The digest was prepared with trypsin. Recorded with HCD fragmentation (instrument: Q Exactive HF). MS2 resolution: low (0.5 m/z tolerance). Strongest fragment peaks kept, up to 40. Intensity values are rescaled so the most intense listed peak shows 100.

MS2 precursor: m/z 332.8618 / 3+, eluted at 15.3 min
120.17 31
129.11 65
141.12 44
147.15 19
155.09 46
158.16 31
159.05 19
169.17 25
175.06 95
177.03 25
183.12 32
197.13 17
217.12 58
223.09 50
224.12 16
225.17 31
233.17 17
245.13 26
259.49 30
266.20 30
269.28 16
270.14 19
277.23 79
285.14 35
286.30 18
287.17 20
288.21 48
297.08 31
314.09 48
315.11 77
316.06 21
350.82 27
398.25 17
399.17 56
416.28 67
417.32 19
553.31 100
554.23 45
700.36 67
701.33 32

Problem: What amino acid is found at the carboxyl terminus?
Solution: R, arginine.

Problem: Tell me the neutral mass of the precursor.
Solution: M = (m/z − 1.00728) × 3 = 995.564 Da.

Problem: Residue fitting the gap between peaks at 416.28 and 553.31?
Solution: The separation is 137.03, consistent with histidine (H) at residue mass 137.06.

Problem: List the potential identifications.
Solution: KAPFHQLR, 99%

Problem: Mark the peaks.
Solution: 553.31 y(4)+, 175.06 y(1)+, 277.23 y(4)++, 416.28 y(3)+, 700.36 y(5)+, 399.17 y(6)++, 223.09 b(4)++, 288.21 y(2)+, 554.23 y(4)+ isotope, 701.33 y(5)+ isotope, 183.12 b(2)-NH3+, 297.08 b(3)+, 120.17 F immonium, 350.82 y(5)++, 417.32 y(3)+ isotope, 270.14 y(2)-H2O+, 398.25 y(3)-H2O+

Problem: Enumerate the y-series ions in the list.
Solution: y1, y2, y3, y4, y5 and y6.

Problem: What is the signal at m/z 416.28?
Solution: The identity of the m/z 416.28 peak is y(3)+: the last 3 residues (QLR), charge 1+.